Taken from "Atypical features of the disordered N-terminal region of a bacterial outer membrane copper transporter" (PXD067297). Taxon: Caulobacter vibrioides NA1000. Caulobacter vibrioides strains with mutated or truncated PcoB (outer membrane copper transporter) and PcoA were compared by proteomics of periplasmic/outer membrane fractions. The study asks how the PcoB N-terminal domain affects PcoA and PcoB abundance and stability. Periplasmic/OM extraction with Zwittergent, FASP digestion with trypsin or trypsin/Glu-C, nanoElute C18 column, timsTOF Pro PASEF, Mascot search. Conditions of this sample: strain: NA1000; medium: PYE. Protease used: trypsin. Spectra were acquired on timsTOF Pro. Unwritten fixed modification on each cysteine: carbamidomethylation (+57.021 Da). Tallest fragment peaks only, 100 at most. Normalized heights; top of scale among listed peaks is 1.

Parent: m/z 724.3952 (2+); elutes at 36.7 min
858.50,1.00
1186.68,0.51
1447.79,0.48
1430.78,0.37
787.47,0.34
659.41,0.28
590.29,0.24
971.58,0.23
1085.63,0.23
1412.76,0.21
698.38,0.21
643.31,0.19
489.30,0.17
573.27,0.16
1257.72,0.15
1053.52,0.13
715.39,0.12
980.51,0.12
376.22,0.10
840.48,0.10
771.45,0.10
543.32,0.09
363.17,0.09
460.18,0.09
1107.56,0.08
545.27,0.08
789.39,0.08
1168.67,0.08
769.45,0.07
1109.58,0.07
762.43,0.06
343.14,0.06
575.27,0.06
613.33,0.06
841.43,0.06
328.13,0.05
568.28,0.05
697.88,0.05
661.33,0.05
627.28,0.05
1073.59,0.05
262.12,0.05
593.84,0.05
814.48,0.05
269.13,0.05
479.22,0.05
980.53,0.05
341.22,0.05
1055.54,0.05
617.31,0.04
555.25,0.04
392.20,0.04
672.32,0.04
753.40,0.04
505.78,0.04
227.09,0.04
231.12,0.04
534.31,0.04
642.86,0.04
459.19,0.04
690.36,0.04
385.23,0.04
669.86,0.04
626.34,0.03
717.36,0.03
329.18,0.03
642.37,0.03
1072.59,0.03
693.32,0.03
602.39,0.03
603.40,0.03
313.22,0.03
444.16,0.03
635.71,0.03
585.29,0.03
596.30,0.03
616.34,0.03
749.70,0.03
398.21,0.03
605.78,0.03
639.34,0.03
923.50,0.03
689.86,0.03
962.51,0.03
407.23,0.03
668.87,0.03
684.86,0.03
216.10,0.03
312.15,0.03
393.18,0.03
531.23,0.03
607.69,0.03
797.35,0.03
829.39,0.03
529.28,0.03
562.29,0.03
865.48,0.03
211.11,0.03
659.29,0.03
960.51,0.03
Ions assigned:
- 376.22: y3 +TQK
- 489.30: y4 +I
- 602.39: y5 +L
- 659.41: y6 +G
- 787.47: y7 +Q
- 858.50: y8 +A
- 971.58: y9 +L
- 1085.63: y10 +N
- 543.32: y10 2+
- 1186.68: y11 +T
- 593.84: y11 2+
- 1257.72: y12 +A
- 262.12: b2 +W[+3.9949]A
- 363.17: b3 +T
- 590.29: b5 +NL
- 661.33: b6 +A
- 789.39: b7 +Q
- 769.45: y7-H2O
- 385.23: y7-H2O 2+
- 534.31: y10-H2O 2+
- 1168.67: y11-H2O
- 459.19: b4-H2O
- 460.18: b4-NH3
- 573.27: b5-NH3
- 829.39: b8-NH3
- 1055.54: b10-NH3
- 715.39: parent-H2O 2+
- 1447.79: parent
- 216.10: int(TN)
- 329.18: int(TNL)
Likeliest peptide: W[+3.9949]ATNLAQGLITQK
Probability correct: 0.90
Formula: C64H106N18O20; Precursor mass error: -5.0 ppm; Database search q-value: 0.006; Protein match: TonB-dependent outer membrane receptor (CCNA_01155, A0A0H3C8S1)